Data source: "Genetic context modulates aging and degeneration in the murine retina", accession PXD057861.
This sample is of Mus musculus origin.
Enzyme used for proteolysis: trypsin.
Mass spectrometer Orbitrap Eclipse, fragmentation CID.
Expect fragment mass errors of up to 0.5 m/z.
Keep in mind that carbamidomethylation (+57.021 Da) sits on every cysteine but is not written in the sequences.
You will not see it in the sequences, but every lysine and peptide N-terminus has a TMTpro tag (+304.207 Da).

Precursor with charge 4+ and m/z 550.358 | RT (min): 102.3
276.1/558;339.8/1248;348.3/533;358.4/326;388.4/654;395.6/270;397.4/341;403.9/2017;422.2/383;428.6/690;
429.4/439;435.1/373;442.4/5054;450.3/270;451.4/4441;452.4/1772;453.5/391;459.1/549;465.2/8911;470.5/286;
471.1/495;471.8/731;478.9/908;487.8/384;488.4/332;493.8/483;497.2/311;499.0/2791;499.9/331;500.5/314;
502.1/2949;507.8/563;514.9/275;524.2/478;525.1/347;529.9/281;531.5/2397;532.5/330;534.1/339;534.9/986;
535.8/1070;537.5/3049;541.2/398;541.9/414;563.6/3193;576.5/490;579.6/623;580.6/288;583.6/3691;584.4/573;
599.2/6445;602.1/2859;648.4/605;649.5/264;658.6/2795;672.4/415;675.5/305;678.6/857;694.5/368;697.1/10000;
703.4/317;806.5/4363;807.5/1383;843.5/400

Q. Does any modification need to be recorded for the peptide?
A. No, none.

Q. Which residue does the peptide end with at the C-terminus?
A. Lysine, i.e. K.

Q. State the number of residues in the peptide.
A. The peptide is 11 residues long.

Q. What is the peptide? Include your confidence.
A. LLFQPVAELKK
Chance of being right: 99%

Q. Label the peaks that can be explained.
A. 697.1 -> y7++, 465.2 -> y7+++, 599.2 -> y5++, 442.4 -> y2++, 451.4 -> y1, 806.5 -> b4, 563.6 -> y4++, 537.5 -> b7++, 502.1 -> b6++, 602.1 -> b8++, 658.6 -> b9++, 499.0 -> y3++, 531.5 -> b2, 403.9 -> b4++, 807.5 -> b4 isotope, 339.8 -> b3++, 678.6 -> b3, 532.5 -> b2 isotope